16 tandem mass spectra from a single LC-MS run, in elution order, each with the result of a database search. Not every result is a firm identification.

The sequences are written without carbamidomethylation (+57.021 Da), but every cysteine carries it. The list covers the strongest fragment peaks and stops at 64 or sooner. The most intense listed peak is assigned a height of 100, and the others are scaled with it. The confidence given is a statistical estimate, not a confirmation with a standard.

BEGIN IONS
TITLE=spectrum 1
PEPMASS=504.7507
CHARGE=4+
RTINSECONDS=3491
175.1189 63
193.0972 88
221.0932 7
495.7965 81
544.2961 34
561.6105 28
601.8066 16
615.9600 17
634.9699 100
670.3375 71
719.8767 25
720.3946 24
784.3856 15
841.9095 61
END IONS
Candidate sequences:
1. LGYDEVHN(+0.98)ARGEDGKNIK (prob. 80%)
2. LGYDEVHNARGEDGKN(+0.98)IK (prob. 5%)
Fragment assignments for the leading candidate:
y17+++: 634.97
internal GY-CO: 193.10
y12++: 670.34
y15++: 841.91
y10++: 544.30
y15+++: 561.61
y13++: 719.88
y16+++: 615.96
y11++: 601.81
y14++: 784.39
internal GY: 221.09

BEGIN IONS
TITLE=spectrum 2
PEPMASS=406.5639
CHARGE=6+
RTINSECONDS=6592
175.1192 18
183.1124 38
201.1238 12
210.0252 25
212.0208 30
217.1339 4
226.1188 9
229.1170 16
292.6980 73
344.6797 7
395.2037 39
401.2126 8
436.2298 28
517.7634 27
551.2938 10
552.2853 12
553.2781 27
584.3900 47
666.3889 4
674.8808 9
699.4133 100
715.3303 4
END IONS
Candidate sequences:
1. QVIDKPFEKPLLHTVHGVGYR as its M+1 isotope (prob. 85%)
2. something else (prob. 15%)
Fragment assignments:
y3: 395.20
y1: 175.12
y5: 551.29
y12++: 674.88
y6++: 344.68

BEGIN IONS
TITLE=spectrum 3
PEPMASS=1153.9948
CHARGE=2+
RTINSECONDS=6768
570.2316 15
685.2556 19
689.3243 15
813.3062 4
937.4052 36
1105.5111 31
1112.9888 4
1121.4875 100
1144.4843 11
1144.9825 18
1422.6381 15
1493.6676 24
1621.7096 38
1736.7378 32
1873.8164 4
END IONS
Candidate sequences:
1. M(+15.99)GEVHDGAATTDWMVQEQER as its M+1 isotope (prob. 90%)
Fragment assignments:
p-CH4SO++: 1121.49
y14: 1621.71
y16++: 937.41
y15: 1736.74
y8: 1105.51
y12: 1493.67
b6: 685.26
p-NH3++: 1144.98
y11: 1422.64
y5: 689.32
b5: 570.23
p-H2O++: 1144.48
y16: 1873.82
b8: 813.31

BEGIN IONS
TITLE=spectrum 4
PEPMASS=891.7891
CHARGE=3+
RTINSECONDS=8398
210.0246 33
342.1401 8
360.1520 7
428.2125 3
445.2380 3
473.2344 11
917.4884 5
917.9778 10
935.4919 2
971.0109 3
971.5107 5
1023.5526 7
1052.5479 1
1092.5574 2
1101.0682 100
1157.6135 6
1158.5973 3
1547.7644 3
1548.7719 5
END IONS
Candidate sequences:
1. SGSQLPYAITTPYRN(+0.98)TIPVTHEAR (prob. 85%)
2. something else (prob. 15%)
Fragment assignments:
y19++: 1101.07
b5: 473.23
b4-H2O: 342.14
b4: 360.15
y9: 1023.55
y20++: 1157.61
y17++ 13C: 971.51
a5: 445.24
y17++: 971.01
y16++: 935.49
y19-NH3++: 1092.56
y18++: 1052.55

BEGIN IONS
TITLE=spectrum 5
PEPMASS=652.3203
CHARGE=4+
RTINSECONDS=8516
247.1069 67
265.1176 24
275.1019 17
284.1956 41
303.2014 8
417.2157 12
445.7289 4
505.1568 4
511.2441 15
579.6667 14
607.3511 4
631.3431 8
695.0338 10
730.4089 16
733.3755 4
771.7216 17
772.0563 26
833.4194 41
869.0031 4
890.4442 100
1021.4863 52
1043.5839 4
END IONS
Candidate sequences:
1. EYDDACDPKQAVAVANKVVNDGVK as its M+1 isotope (prob. 90%)
Fragment assignments:
y22+++ 13C: 772.06
a2: 265.12
b2-H2O: 275.10
y22+++: 771.72
y7: 730.41
y17+++: 579.67
y20+++: 695.03
y3: 303.20
y6: 631.34
y17++: 869.00
y10: 1043.58
y21+++: 733.38
y12++: 607.35
b4-H2O: 505.16

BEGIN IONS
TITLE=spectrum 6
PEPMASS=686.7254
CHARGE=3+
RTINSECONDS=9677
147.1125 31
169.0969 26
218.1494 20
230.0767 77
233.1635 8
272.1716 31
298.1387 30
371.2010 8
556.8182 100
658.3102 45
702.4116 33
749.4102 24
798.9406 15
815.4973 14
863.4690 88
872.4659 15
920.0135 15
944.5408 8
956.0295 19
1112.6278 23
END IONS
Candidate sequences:
1. RVDVPYRVVINEGVELAK as its M+2 isotope (prob. 90%)
Fragment assignments:
b15++: 863.47
y1: 147.11
b13++: 749.41
y2: 218.15
b14++: 798.94
b16++: 920.01
b3: 371.20

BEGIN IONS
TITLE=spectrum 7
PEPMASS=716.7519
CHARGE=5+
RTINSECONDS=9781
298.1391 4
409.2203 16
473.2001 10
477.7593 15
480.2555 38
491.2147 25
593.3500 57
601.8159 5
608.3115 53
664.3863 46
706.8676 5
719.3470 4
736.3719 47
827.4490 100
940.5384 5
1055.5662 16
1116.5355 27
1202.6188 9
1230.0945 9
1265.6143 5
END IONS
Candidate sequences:
1. ELAHPHVVAIGETGLDYHYEPEAAELQQASFR as its M+2 isotope (prob. 60%)
2. something else (prob. 40%)
Fragment assignments:
y5: 608.31
y6: 736.37
y4: 480.26
b20++: 1116.54
y3: 409.22
b9++: 477.76
y6-NH3: 719.35
internal PEA: 298.14

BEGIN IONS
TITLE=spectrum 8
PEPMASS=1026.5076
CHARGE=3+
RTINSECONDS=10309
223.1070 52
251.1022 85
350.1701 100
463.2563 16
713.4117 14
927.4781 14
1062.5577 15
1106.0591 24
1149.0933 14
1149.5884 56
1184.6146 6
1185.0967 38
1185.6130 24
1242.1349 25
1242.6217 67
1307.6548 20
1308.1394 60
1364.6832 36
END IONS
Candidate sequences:
1. SYVLMDASSGNVLVENN(+0.98)GDERLPPASLTK (prob. 65%)
2. SYVLMDASSGNVLVEN(+0.98)NGDERLPPASLTK (prob. 15%)
3. something else (prob. 20%)
Fragment assignments for the leading candidate:
b3: 350.17
b2: 251.10
y24++: 1242.62
y25++: 1308.14
y22++: 1149.59
a2: 223.11
y23++: 1185.10
y26++: 1364.68
y21++: 1106.06
b4: 463.26
y20++: 1062.56
y7: 713.41
y17++: 927.48

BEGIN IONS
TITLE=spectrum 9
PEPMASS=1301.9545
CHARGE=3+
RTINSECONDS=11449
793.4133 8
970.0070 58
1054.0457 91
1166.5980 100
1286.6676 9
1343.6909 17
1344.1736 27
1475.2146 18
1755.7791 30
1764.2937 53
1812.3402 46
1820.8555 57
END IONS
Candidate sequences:
1. QQAPRPQQAQQRPAPQQPAPQPAADFDSFDDDIPF as its M+1 isotope (prob. 30%)
2. QQAQRPQQAPQRPAPQQPAPQPAADFDSFDDDIPF as its M+1 isotope (prob. 30%)
3. something else (prob. 40%)
Fragment assignments for the leading candidate:
b21++: 1166.60
b19++: 1054.05
b17++: 970.01
b33++: 1820.86
b32++: 1764.29
b33-NH3++: 1812.34
b32-NH3++: 1755.78
b25++: 1343.69
b14++: 793.41

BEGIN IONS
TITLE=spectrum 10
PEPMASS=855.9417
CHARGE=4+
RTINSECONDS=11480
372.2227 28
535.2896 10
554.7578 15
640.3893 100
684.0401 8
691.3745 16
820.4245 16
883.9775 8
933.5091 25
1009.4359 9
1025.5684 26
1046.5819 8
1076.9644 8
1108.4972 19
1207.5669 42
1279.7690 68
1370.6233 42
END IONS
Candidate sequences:
1. EFGRDQFEVVYPSVSAEAEPPVTVVDKVVAR as its M+1 isotope (prob. 60%)
2. something else (prob. 40%)
Fragment assignments:
y12++: 640.39
y12: 1279.77
b11: 1370.62
b10: 1207.57
y20++: 1025.57
y18++: 933.51
b9: 1108.50
b9++: 554.76
b8: 1009.44
y20+++: 684.04
y17++: 883.98

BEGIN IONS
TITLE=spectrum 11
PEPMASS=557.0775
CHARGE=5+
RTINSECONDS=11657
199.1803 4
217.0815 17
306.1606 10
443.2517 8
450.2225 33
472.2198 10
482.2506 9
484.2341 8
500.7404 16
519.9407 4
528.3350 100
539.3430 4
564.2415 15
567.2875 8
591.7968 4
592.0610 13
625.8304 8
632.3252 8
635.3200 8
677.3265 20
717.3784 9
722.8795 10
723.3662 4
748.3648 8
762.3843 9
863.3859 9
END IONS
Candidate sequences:
1. EASEVTNKEGTLAHTLVHDALEEMR as its M+1 isotope (prob. 90%)
Fragment assignments:
y5: 677.33
y4: 564.24
y2: 306.16
y7: 863.39
y12+++: 484.23
y6: 748.36

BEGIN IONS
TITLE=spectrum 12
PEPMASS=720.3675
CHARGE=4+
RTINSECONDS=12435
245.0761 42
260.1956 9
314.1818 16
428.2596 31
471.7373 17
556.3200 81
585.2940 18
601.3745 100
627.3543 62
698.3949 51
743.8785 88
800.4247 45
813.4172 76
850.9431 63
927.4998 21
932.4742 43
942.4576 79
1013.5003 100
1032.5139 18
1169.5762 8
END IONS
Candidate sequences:
1. RTGIQAADEAYTLGLFHDCGVPLMLK as its M+2 isotope (prob. 99%)
Fragment assignments:
b10: 1013.50
y5: 601.37
y13++: 743.88
b5: 556.32
b9: 942.46
b8: 813.42
y15++: 850.94
b6: 627.35
b7: 698.39
y14++: 800.42
y16++: 932.47
internal DE: 245.08
b4: 428.26
y9: 1032.51
y10++: 585.29
b9++: 471.74
b6++: 314.18
y2: 260.20
y10: 1169.58

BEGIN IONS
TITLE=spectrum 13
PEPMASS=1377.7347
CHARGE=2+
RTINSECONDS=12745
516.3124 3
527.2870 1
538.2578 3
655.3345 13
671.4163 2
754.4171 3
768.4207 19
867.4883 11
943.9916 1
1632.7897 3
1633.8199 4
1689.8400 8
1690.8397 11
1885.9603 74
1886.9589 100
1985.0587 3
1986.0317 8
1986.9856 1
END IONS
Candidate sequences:
1. LVEGGAQLVPVGPDVNYQLTADLVER as its M+2 isotope (prob. 55%)
2. something else (prob. 45%)
Fragment assignments:
y17 13C: 1886.96
y17: 1885.96
b8: 768.42
b7: 655.33
b9: 867.49
y15 13C: 1690.84
y15: 1689.84
y18: 1985.06
y4: 516.31
b6: 527.29

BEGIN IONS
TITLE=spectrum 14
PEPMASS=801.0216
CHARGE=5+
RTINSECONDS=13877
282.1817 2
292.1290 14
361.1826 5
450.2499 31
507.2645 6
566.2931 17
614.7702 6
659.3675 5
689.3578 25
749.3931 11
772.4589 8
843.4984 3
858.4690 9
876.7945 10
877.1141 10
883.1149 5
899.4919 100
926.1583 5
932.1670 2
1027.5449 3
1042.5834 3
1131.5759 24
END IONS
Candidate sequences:
1. FAAHSAVVDLQHVLNLSESKPLAM(+15.99)SFYQPLTQVGER as its M+2 isotope (prob. 55%)
2. something else (prob. 45%)
Fragment assignments:
y8: 899.49
y8++: 450.25
y6: 689.36
internal YQ: 292.13
b16++: 858.47
y3: 361.18
y9: 1027.54
internal PLA: 282.18

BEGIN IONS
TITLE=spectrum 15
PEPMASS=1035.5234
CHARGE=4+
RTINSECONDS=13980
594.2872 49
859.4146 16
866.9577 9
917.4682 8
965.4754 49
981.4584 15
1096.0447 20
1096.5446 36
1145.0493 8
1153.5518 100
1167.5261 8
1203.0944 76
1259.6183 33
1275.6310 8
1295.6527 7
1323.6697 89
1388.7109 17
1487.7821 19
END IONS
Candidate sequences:
1. GWKPGNPLDPQTTVGALVDTQQMNTVLSYIEAGHKDGAK as its M+2 isotope (prob. 90%)
Fragment assignments:
y21++: 1153.55
y25++: 1323.67
y22++: 1203.09
b9: 965.48
internal PGNPLD: 594.29
y31+++: 1096.54
y23++: 1259.62
y20++: 1096.04
y14: 1487.78
y13: 1388.71
b17++: 866.96
y21-NH3++: 1145.05
y17++: 917.47
y12: 1275.63

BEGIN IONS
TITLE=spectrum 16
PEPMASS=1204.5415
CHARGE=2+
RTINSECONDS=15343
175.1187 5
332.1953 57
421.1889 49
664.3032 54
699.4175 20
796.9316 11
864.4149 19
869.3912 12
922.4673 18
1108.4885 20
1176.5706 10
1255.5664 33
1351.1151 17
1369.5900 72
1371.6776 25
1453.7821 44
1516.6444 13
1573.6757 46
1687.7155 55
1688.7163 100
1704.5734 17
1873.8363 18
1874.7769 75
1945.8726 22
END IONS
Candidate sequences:
1. IAFMAWN(+0.98)GFNFEDSICLSER (prob. 95%)
Fragment assignments:
y14: 1688.72
y15: 1874.78
y11: 1369.59
b3: 332.20
y5: 664.30
internal AFMA: 421.19
y13: 1573.68
y10: 1255.57
y16: 1945.87
y9: 1108.49
y7: 864.41
y12: 1516.64
y1: 175.12

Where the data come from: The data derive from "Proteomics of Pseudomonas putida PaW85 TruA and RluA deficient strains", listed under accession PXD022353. The biological source of the sample is Pseudomonas putida KT2440. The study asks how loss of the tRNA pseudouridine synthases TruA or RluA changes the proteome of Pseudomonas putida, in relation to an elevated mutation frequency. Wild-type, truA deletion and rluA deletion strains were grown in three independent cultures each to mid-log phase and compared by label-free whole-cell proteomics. Sample conditions: strain: PaW85 (KT2440 isogenic); material: whole cells; genotype: rluA deletion; medium: M9 glucose + casamino acids; time: mid-log phase. enzyme=trypsin. The measurements were made on LTQ Orbitrap XL.